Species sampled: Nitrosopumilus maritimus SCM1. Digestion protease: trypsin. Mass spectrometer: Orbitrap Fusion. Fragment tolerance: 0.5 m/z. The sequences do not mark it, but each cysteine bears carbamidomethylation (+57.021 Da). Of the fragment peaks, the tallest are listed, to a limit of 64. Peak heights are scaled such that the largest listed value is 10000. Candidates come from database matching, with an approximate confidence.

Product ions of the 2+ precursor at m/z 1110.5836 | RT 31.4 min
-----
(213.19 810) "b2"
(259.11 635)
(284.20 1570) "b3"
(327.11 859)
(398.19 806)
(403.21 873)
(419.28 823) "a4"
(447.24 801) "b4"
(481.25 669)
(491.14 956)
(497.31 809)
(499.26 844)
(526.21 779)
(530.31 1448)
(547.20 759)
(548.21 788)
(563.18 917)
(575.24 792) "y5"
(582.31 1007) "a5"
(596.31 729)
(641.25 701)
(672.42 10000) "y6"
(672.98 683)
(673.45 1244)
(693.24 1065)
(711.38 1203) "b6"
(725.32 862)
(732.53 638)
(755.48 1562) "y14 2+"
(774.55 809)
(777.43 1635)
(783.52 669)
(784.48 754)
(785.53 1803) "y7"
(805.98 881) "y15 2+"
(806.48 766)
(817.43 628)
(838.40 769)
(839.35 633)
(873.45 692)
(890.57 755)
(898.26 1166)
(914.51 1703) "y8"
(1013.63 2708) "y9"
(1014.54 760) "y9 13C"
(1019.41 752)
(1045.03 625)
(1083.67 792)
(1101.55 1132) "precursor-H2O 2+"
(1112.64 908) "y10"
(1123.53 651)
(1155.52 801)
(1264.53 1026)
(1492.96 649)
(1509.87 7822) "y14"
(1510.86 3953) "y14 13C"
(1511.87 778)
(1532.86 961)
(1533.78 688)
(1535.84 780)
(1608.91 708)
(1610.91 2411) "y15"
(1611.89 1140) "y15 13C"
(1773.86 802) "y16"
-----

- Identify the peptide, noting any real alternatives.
  * VLAYYTPEGNVVEIPNSQVK, 0.99

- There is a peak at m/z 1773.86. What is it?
  The signal at m/z 1773.86 corresponds to y16, namely the last 16 residues (YTPEGNVVEIPNSQVK), charge 1+.

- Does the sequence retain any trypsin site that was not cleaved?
  It has none.

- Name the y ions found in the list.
  y5, y6, y7, y8, y9, y10, y14, y15 and y16.